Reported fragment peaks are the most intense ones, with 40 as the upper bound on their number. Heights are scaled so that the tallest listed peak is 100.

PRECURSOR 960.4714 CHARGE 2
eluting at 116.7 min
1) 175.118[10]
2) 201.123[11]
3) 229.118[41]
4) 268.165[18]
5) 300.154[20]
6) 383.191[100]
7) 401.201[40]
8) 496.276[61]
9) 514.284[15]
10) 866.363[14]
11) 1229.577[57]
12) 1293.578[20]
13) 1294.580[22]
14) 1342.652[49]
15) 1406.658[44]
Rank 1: DLATIIGGDVVSEEM(ox)AQR
P(correct): 0.90
Other candidates: none in contention
Modified residues: oxidation on M15; Chemical formula: C79H134N22O31S; From protein: Uncharacterized protein (CHLRE_06g280650v5, A8J209)
What each peak is:
b4-H2O	383.191
b5-H2O	496.276
y12-CH4SO	1229.577
y13-CH4SO	1342.652
y13	1406.658
b2	229.118
b4	401.201
y12 13C	1294.580
y12	1293.578
b3	300.154
b5	514.284
y7	866.363
a2	201.123
y1	175.118

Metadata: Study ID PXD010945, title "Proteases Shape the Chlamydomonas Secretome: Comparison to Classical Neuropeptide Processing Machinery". Sample: Chlamydomonas reinhardtii. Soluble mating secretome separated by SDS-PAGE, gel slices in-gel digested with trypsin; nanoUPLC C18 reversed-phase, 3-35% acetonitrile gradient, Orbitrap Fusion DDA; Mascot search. Enzyme used for proteolysis: trypsin. Measurements were performed with Orbitrap Fusion as the instrument.